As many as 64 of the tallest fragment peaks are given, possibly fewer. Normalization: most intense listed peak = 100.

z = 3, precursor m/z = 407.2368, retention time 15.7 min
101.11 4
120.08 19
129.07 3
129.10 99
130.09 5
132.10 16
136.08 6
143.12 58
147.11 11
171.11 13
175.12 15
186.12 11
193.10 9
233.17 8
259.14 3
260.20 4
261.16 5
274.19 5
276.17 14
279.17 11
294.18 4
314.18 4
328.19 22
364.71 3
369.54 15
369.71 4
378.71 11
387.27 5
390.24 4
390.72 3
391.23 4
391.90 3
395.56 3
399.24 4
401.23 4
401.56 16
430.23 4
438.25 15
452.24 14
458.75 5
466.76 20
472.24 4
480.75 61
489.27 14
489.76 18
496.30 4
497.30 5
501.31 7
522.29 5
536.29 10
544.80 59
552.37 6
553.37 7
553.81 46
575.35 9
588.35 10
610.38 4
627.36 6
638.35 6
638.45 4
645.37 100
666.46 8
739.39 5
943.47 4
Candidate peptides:
1) RGLRGDTFGKI (confidence 99%)
Elemental formula: C53H90N18O15 | Precursor error: +4.3 ppm | Explained intensity: 29% | Protein's organism: Methanococcus maripaludis | Observed mass: 1218.689 Da | Order not fixed by the main ion series: R1-D6
Labelled peaks:
- b9^2, 480.75
- b10^2, 544.80
- b6^2, 328.19
- imm(F), 120.08
- y1, 132.10
- prec-17^3, 401.56
- b8^2, 452.24
- b7^2, 378.71
- b10-17^2, 536.29
- b7-17, 739.39
- y2, 260.20
- b9-17^2, 472.24
- prec-18^3, 401.23
- b7-18^2, 369.71
- imm(K), 101.11
- b9-17, 943.47

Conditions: Species listed for the study: Nitratidesulfovibrio vulgaris str. Hildenborough and Methanococcus maripaludis S2. Sample conditions: treatment: monoculture; material: whole cells; medium: CCMA medium, anaerobic, 37 °C; time: stationary phase. The digesting enzyme was trypsin. Instrument: Orbitrap Exploris 480; fragmentation: HCD.